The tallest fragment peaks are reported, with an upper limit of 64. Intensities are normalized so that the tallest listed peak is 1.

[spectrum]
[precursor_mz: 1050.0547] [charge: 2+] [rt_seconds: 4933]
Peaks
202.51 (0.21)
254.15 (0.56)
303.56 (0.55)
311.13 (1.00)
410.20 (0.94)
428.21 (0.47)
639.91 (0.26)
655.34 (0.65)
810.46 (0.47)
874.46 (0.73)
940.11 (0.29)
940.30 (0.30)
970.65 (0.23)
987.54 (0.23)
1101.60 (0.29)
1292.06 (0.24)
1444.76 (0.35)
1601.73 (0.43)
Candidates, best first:
* [Acetyl]-AQSVNITELNLPQLEM[Oxidation]LK (prob. 90%)
Molecular formula: C91H155N23O31S
Theoretical neutral mass: 2098.0980 Da
Precursor error: -1.5 ppm
Share of listed intensity explained: 57%
Cleavages seen: 5 of 17
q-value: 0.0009
Protein match: Prefoldin subunit 5 (PFDN5, Q8HYI9)
Protein positions: 2-19
Species: Bos taurus
Neutral mass: 2098.095 Da
Stretches of unproven order: A1-V4, N5-I6, T7-L9, P12-K18
What each peak is: {"311.13": "b3-H2O", "410.20": "b4-H2O", "874.46": "y7", "655.34": "b6", "428.21": "b4", "1444.76": "y12", "1101.60": "y9", "987.54": "y8"}

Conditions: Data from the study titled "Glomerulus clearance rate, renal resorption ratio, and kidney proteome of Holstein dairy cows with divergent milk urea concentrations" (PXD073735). Organism(s): Bos taurus. The sample: strain: German Holstein; material: kidney cortex and medulla; medium: total mixed ration, 15% crude protein. Cleavage enzyme: trypsin. Instrument | Q Exactive HF.